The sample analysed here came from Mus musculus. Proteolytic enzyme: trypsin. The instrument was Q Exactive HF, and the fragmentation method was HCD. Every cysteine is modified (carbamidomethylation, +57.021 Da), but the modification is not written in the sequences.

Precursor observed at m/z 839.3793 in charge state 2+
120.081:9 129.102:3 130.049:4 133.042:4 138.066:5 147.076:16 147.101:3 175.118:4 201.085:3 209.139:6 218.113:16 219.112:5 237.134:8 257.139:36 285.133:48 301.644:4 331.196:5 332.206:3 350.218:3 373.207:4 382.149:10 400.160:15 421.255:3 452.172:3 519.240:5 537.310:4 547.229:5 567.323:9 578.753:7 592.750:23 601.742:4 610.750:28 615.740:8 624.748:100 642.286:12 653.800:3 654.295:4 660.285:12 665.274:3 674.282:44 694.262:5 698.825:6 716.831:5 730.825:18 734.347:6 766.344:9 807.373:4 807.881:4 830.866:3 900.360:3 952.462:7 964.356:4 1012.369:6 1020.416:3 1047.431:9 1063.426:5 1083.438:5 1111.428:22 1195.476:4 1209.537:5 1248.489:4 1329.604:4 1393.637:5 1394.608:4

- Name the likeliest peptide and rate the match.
  HFDFM(+15.99)GTCVHVLAQ (almost certain)

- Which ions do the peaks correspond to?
  147.076 y1 +Q; 218.113 y2 +A; 331.196 y3 +L; 567.323 y5 +HV; 285.133 b2 +HF; 400.160 b3 +D; 547.229 b4 +F; 694.262 b5 +M(+15.99); 1012.369 b8 +GTC; 1111.428 b9 +V; 1248.489 b10 +H; 624.748 b10²⁺; 674.282 b11²⁺ +V; 730.825 b12²⁺ +L; 766.344 b13²⁺ +A; 130.049 y1-NH3; 201.085 y2-NH3; 382.149 b3-H2O; 1047.431 b9-CH4SO; 615.740 b10-H2O²⁺; 665.274 b11-H2O²⁺; 257.139 a2; 1083.438 a9; 807.373 parent-CH4SO²⁺; 830.866 parent-NH3²⁺; 209.139 internal VH-CO; 237.134 internal VH; 350.218 internal HVL; 421.255 internal HVLA; 120.081 imm(F); 133.042 imm(C(cam)); 807.881 parent-CH4SO²⁺ isotope

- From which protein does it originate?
  Mucin-2 (Fcgbpl1, E9PVG8), residues 849 to 862.